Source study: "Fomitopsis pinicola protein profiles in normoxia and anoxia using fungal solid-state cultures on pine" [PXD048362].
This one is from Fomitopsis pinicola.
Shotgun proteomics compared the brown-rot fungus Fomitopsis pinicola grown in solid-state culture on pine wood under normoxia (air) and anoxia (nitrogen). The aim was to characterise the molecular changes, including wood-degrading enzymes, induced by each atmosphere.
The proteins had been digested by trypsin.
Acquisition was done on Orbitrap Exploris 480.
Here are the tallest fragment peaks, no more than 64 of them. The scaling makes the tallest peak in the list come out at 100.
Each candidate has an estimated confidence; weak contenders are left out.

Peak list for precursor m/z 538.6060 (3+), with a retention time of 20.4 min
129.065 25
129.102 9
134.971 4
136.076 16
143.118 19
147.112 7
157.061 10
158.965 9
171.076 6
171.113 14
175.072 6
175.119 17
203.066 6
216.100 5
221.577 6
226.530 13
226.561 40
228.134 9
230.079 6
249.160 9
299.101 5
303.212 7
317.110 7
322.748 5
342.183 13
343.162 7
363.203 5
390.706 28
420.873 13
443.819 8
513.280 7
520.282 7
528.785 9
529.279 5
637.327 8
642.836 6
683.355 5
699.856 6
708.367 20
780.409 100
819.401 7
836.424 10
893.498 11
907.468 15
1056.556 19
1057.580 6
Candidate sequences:
- GASDGGIYIPHNEKR: confident, 99%
PTMs: none
Monoisotopic mass: 1612.7958 Da
Explained intensity: 59%
Interpreted peaks: 129.065 b2, 136.076 imm. Y, 143.118 int. GI-CO, 171.113 int. GI, 175.072 int. SD-CO, 175.119 y1, 203.066 int. SD, 216.100 b3, 228.134 int. GGI, 230.079 int. DGG, 303.212 y2, 317.110 int. SDGG, 342.183 y5²⁺, 343.162 int. DGGI, 390.706 y6²⁺, 528.785 y8²⁺, 529.279 y4-NH3, 683.355 y5, 699.856 y12²⁺, 780.409 y6, 893.498 y7, 1056.556 y8